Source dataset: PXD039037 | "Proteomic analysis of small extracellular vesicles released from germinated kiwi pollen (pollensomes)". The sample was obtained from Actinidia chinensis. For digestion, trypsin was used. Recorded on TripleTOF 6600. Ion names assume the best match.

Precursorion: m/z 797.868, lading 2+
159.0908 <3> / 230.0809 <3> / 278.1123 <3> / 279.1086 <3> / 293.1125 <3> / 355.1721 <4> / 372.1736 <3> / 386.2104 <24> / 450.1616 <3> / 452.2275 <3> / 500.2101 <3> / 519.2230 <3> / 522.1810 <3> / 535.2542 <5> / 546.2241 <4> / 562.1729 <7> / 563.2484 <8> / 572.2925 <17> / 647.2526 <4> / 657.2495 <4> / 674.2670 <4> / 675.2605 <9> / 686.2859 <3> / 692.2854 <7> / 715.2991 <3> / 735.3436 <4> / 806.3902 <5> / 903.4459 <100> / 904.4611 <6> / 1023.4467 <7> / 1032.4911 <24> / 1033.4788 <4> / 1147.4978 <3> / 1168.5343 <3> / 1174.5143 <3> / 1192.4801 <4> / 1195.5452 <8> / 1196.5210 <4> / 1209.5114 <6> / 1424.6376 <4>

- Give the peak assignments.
  386.2104 y4+ | 572.2925 y5+ | 735.3436 y6+ | 806.3902 y7+ | 903.4459 y8+ | 452.2275 y8++ | 1032.4911 y9+ | 1195.5452 y10+ | 1424.6376 y12+ | 563.2484 b5+ | 692.2854 b6+ | 1023.4467 b9+ | 1209.5114 b10+ | 546.2241 b5-NH3+ | 674.2670 b6-H2O+ | 675.2605 b6-NH3+ | 1192.4801 b10-NH3+ | 278.1123 int(NY) | 293.1125 int(YE) | 522.1810 int(DNYE) | 159.0908 imm(W)

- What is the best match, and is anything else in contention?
  GLDNYEPAYWPGGR
Chance of being right: 99%

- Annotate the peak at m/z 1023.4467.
  m/z 1023.4467 is b9+: the first 9 residues (GLDNYEPAY), charge 1+.